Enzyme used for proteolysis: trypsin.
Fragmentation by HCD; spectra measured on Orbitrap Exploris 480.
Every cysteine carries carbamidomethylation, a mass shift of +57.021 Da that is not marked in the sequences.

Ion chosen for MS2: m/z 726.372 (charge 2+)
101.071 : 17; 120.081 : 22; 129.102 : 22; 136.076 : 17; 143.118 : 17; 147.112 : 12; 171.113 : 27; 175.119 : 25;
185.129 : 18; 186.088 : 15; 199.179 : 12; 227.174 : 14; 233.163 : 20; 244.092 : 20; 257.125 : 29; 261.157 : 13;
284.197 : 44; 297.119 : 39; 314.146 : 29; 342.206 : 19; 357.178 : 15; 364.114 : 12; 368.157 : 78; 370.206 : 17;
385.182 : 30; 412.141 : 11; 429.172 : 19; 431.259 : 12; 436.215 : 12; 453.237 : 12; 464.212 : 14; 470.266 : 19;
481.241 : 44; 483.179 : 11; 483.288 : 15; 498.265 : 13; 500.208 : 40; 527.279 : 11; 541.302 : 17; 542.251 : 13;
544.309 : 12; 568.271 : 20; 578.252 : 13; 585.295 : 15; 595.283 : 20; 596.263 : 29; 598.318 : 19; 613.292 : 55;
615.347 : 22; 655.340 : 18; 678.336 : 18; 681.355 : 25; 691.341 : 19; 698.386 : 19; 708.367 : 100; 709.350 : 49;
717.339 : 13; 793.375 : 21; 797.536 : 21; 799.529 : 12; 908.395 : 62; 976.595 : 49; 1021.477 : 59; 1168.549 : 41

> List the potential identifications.
GLLFLDDGTSAQSK
Reliability: confident

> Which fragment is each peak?
147.112 is y1, 678.336 is y7, 793.375 is y8, 908.395 is y9, 1021.477 is y10, 1168.549 is y11, 171.113 is b2, 284.197 is b3, 431.259 is b4, 129.102 is y1-H2O, 143.118 is a2, 101.071 is Q immonium, 120.081 is F immonium